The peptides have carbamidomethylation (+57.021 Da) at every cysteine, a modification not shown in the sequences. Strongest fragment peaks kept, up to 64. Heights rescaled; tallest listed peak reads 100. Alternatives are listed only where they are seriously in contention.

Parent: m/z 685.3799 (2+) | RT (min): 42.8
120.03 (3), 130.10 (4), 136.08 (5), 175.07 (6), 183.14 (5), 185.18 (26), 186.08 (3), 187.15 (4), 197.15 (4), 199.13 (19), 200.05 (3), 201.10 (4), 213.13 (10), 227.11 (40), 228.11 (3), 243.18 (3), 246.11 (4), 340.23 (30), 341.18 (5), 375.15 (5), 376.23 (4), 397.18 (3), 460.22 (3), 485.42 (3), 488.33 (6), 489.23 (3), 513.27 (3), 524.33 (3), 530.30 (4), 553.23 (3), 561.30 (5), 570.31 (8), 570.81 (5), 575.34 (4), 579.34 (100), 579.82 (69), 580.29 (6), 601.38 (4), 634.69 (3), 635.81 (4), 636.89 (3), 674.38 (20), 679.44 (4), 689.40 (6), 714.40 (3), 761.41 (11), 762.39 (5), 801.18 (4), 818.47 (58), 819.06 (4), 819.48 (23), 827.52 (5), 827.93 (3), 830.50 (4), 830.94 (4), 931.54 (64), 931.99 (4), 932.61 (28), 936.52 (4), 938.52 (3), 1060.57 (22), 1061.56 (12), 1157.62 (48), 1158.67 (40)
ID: VLPELGSWLAER
Confidence: high
PTMs: none
Chemical formula: C63H100N16O18
Calculated monoisotopic mass: 1368.7402 Da
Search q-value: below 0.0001
From protein: Poly(3-hydroxyalkanoate) polymerase subunit PhaC (Nmar_0991, A9A3F5)
Protein positions: 342-353
Precursor neutral mass: 1368.745 Da
Assigned peaks:
120.03 3 ?
130.10 4 ?
136.08 5 ?
175.07 6 y1+
183.14 5 ?
185.18 26 a2+
186.08 3 ?
187.15 4 ?
197.15 4 ?
199.13 19 ?
200.05 3 ?
201.10 4 ?
213.13 10 b2+
227.11 40 ?
228.11 3 ?
243.18 3 ?
246.11 4 ?
340.23 30 ?
341.18 5 ?
375.15 5 y3+
376.23 4 ?
397.18 3 ?
460.22 3 ?
485.42 3 ?
488.33 6 y4+
489.23 3 ?
513.27 3 ?
524.33 3 a5+
530.30 4 ?
553.23 3 ?
561.30 5 ?
570.31 8 y10-H2O++
570.81 5 ?
575.34 4 ?
579.34 100 y10++
579.82 69 ?
580.29 6 ?
601.38 4 ?
634.69 3 ?
635.81 4 ?
636.89 3 ?
674.38 20 y5+
679.44 4 ?
689.40 6 ?
714.40 3 ?
761.41 11 y6+
762.39 5 y6+ isotope
801.18 4 ?
818.47 58 y7+
819.06 4 ?
819.48 23 ?
827.52 5 ?
827.93 3 ?
830.50 4 ?
830.94 4 ?
931.54 64 y8+
931.99 4 ?
932.61 28 ?
936.52 4 ?
938.52 3 ?
1060.57 22 y9+
1061.56 12 y9+ isotope
1157.62 48 y10+
1158.67 40 y10+ isotope

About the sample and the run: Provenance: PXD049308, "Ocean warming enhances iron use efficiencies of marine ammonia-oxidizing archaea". The sample analysed here came from Nitrosopumilus maritimus SCM1. Conditions of this sample: strain: SCM1; material: whole cells; medium: trace metal clean medium with 1 mM ammonia. The digesting enzyme was trypsin. Measured on Orbitrap Fusion. The fragment scans are low resolution (about ±0.5 m/z).